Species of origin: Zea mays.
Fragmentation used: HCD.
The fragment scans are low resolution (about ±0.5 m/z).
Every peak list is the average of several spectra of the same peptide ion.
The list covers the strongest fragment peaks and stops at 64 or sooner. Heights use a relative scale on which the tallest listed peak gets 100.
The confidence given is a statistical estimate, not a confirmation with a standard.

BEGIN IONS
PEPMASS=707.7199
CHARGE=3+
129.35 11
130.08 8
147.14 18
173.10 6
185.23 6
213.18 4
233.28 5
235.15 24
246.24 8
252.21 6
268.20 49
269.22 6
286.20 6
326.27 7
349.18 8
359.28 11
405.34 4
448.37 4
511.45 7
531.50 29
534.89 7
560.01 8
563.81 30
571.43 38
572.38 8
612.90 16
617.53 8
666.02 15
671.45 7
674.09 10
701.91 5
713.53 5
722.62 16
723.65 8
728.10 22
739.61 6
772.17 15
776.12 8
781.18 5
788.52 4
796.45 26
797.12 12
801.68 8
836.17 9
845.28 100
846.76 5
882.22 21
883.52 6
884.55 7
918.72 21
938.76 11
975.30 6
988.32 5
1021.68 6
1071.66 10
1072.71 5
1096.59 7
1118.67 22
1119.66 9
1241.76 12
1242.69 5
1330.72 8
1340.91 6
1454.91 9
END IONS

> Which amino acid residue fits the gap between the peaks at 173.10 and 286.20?
Spacing 113.10 -> leucine or isoleucine (L/I), residue mass 113.08.

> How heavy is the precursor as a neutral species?
(m/z − 1.00728) × 3 = 2120.138 Da.

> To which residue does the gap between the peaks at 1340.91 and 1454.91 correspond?
The gap equals 114.00 and corresponds to asparagine (N), which has a residue mass of 114.04.

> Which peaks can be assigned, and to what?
{"y1-NH3": 130.08, "y1": 147.14, "b2": 173.10, "y2": 246.24, "b3-H2O": 268.20, "b3": 286.20, "y3": 359.28, "a4": 405.34, "y15+++": 531.50, "y16+++": 563.81, "y5": 571.43, "y5 isotope": 572.38, "precursor-H2O+++": 701.91, "y14++": 728.10, "b15++": 776.12, "y15++": 796.45, "y16-H2O++": 836.17, "y16++": 845.28, "b17++": 882.22, "y17++": 918.72, "b18++": 938.76, "y18++": 975.30, "b19++": 988.32, "y10": 1071.66, "y10 isotope": 1072.71, "y12": 1241.76, "y12 isotope": 1242.69, "y13": 1340.91, "y14": 1454.91}

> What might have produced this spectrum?
ATIFPHNVGLGATRDPDLVK (99%)

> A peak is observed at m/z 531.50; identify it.
For m/z 531.50, the assignment is y15+++: the last 15 residues (HNVGLGATRDPDLVK), charge 3+.

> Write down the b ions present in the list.
b2, b3, b15, b17, b18 and b19.

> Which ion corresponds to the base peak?
m/z: 845.28 | Ion: y16++ | Description: the last 16 residues (PHNVGLGATRDPDLVK), charge 2+

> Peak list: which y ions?
y1, y2, y3, y5, y10, y12, y13, y14, y15, y16, y17 and y18.